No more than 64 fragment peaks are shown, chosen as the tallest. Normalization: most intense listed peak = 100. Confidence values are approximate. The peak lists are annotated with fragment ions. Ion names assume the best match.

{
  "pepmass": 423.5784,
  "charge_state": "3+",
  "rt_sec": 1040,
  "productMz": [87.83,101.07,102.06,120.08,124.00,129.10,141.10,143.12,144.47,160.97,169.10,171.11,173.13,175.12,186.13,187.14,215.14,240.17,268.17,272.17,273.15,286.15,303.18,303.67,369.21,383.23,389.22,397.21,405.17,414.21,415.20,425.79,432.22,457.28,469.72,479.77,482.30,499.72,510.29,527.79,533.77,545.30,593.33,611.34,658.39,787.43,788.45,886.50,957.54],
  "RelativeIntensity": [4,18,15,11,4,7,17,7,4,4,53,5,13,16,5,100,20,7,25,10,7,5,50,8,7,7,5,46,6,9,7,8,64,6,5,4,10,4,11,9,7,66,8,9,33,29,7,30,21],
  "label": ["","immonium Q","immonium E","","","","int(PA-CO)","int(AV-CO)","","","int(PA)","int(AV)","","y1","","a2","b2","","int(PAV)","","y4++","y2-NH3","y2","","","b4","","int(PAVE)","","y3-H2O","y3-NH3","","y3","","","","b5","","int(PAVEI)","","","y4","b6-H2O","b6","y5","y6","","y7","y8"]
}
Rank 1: TLPAVEILEQR - 99%
PTMs: none
Calculated mass: 1267.7136 Da
Precursor error: -0.2 ppm
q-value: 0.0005
Order not fixed by the main ion series: T1-L2

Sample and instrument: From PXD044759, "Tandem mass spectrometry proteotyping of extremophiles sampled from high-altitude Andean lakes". Recorded for this sample: organism: unclassified Chromatiaceae bacterium; strain: isolate SS13; material: cells. Cleaved with trypsin. Mass spectrometer used: Q Exactive HF.